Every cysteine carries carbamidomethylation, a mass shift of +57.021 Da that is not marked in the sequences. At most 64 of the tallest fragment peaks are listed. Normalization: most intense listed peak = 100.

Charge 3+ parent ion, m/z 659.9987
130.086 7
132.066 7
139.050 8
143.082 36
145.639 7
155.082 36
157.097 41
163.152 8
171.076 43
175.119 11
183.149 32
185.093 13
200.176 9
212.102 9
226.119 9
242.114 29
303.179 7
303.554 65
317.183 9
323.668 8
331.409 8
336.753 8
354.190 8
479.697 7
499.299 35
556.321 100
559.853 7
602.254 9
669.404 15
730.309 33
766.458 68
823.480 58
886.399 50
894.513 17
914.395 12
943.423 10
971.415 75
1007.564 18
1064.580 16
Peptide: SGDRGEAGP(+15.99)AGP(+15.99)AGPIGPVGAR
Confidence: medium
Measured neutral mass: 1976.974 Da
Fragment annotation: 556.321 -> y6, 971.415 -> b11, 766.458 -> y8, 823.480 -> y9, 886.399 -> a10, 171.076 -> internal GP(+15.99), 157.097 -> internal VG, 155.082 -> internal GP, 143.082 -> internal GP(+15.99)-CO, 499.299 -> y5, 730.309 -> b8, 242.114 -> internal AGP(+15.99), 1007.564 -> y11, 894.513 -> y10, 1064.580 -> y12, 669.404 -> y7, 185.093 -> internal P(+15.99)A, 914.395 -> b10, 175.119 -> y1, 943.423 -> a11, 226.119 -> internal AGP, 602.254 -> b6, 303.179 -> y3

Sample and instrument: The sample was obtained from Equus caballus. The sample: material: dentin. Proteins were digested with trypsin. Instrument = Q Exactive HF.